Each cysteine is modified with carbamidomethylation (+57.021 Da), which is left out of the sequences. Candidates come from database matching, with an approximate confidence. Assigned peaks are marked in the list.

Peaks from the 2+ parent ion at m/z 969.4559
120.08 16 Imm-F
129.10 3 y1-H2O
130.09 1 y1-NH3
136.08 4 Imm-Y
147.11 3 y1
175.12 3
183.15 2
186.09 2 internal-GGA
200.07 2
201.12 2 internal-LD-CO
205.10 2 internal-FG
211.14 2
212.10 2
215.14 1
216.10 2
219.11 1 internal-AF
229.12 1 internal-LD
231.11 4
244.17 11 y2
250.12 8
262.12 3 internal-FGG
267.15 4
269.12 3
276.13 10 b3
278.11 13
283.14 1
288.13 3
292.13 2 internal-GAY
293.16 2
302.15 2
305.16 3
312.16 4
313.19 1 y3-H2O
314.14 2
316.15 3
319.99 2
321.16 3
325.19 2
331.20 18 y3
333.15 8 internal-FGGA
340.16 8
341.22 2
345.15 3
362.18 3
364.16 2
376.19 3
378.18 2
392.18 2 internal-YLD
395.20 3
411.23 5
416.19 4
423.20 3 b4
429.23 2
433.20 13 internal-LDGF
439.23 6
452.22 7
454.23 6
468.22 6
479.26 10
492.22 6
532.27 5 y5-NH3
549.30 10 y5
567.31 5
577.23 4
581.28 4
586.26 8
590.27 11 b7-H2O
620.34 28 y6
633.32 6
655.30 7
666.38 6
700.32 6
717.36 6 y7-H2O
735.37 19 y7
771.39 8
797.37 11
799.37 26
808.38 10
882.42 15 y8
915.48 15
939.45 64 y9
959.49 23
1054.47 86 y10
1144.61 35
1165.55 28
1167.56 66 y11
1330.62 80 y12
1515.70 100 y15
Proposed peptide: GAFFGGAYLDGFDAAFSPK - 99%
PTMs: none
Error: -1.2 ppm
Share of listed intensity explained: 63%
Protein match: GST C-terminal domain-containing protein (PPAR00522_LOCUS1047, A0A7S0UPD7)
Protein positions: 177-195
Neutral mass: 1936.897 Da
Order not fixed by the main ion series: G1-F3, G5-A7, A15-F16

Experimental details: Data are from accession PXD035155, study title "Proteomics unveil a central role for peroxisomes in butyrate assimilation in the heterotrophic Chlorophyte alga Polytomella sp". This one is from Polytomella sp. SAG 198.80. Experimental condition: strain: SAG 198.80; material: cells; medium: HAP medium with acetate (1 gC/L); time: exponential growth phase. Proteins were cut into peptides with trypsin. Instrument for these spectra: Q Exactive HF.